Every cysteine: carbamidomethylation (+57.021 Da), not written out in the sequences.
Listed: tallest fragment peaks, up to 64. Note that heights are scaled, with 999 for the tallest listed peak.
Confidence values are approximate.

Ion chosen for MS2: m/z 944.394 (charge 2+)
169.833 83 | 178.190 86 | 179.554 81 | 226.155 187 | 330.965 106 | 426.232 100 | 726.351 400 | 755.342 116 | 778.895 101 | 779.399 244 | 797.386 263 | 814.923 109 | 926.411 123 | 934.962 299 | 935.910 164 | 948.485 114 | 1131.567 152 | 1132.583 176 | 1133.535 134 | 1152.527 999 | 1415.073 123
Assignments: y_6 = 726.351 | y_7 = 797.386 | y_10 = 1152.527
Assignment: ETSDSSEPEEAPHTTDR - possible, 60% or another sequence or form - possible, 40%
Measured neutral mass: 1886.773 Da

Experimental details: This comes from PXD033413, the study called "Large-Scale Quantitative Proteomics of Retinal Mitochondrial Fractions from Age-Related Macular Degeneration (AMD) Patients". Material from Homo sapiens was analysed. Sample conditions: material: retinal pigment epithelium, organelle-enriched fraction; clinical group: early AMD (Minnesota Grading System stage 2). For digestion, trypsin was used. Instrument used: Orbitrap Fusion Lumos.